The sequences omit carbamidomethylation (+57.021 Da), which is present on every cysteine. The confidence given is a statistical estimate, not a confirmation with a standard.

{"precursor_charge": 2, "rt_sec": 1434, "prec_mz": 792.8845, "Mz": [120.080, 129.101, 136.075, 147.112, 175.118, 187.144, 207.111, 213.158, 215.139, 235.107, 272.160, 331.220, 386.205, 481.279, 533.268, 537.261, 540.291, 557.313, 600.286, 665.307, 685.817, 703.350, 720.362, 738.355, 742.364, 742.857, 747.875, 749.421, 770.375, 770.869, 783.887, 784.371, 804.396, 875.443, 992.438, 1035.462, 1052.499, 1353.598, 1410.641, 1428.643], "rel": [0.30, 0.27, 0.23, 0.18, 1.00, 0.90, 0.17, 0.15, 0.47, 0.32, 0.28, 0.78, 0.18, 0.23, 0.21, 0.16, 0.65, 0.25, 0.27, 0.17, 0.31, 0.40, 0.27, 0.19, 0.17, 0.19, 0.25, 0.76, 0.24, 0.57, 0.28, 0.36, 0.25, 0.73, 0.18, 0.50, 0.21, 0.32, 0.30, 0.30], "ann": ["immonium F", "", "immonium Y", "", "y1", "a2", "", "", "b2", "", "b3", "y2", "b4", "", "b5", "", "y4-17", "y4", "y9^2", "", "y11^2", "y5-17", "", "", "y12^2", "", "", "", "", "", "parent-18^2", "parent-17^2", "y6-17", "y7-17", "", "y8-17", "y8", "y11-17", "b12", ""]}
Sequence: TLGNFCATYPERR (high)
Chemical formula: C68H105N21O21S
Error: +1.9 ppm
Share of listed intensity explained: 67%
Bond coverage: 8 of 12
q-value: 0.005
Source protein: Putative iron-sulfur cluster-binding protein (HMP0721_2473, E6MKD7)
Taxon: Pseudoramibacter alactolyticus

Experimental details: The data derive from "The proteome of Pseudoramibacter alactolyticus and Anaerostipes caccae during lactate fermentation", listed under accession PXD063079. Species listed for the study: Anaerostipes caccae and Pseudoramibacter alactolyticus. Enzyme: trypsin. Data were collected with HCD fragmentation on Q Exactive.